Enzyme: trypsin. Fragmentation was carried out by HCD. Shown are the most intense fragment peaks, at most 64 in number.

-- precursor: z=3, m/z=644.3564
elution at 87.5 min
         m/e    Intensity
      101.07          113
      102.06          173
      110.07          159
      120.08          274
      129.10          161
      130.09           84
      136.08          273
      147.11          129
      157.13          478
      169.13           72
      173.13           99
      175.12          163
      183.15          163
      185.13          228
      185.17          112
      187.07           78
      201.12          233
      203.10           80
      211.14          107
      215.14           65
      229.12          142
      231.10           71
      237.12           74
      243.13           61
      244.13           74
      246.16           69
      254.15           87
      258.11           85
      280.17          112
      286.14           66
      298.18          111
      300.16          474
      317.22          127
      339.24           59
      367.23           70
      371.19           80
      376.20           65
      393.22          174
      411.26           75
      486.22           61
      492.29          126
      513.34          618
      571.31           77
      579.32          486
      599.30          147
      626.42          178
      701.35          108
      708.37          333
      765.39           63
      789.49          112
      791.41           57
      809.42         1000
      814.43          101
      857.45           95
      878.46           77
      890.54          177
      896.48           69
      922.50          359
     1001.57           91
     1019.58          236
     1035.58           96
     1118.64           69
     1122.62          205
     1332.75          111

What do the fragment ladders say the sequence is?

A precursor at m/z 644.3564 with charge 3+ means a neutral mass of 1930.047 Da.

From the C-terminus, the y series, with water plus one proton (19.018) as its origin:
y1 175.12: +156.10 = R
y2 246.16: +71.04 = A
y3 393.22: +147.06 = F
y4 492.29: +99.07 = V
y5 579.32: +87.03 = S
y6 708.37: +129.05 = E
y7 809.42: +101.05 = T
y8 922.50: +113.08 = L/I
y9 1035.58: +113.08 = L/I
y10 1122.62: +87.04 = S
y12 1332.75: +210.13 = a gap that may be L/I + P (this step gives no order)
From the final y ion to the full peptide (MH+): 598.30 = a gap, not read here

Take a proton (1.007) as the start and read the b series from the N-terminus:
b2 185.13: +184.12 = a gap that may be A + L/I (this step gives no order)
b3 300.16: +115.03 = D
b? 599.30: +299.14 = a gap, not read here
b? 896.48: +297.18 = a gap, not read here

These steps get as far as <gap 184.12>D<gap 299.14><gap 210.13>SLLTESVFAR, leaving the gaps open. Leu and Ile weigh the same, so both are written L.

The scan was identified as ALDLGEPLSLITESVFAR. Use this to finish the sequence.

AL accounts for the 184.12 gap (calc. 184.121).
LGE accounts for the 299.14 gap (calc. 299.148).
PL accounts for the 210.13 gap (calc. 210.137).
Its calculated mass is 1930.041 Da, and the precursor gives 1930.047.

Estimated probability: 99%
Assignments: 175.12 [y1], 246.16 [y2], 393.22 [y3], 492.29 [y4], 579.32 [y5], 708.37 [y6], 809.42 [y7], 922.50 [y8], 1035.58 [y9], 1122.62 [y10], 1332.75 [y12], 185.13 [b2], 300.16 [b3], 599.30 [b6], 896.48 [b9], 376.20 [y3-NH3], 791.41 [y7-H2O], 878.46 [b9-H2O], 157.13 [a2], 571.31 [a6], 173.13 [internal LS-CO], 183.15 [internal PL-CO], 187.07 [internal GE], 201.12 [internal LS], 203.10 [internal TE-CO], 211.14 [internal PL], 215.14 [internal IT], 229.12 [internal LD], 231.10 [internal TE], 280.17 [internal PLS-H2O], 286.14 [internal DLG], 298.18 [internal PLS], 411.26 [internal PLSL], 102.06 [immonium E], 120.08 [immonium F]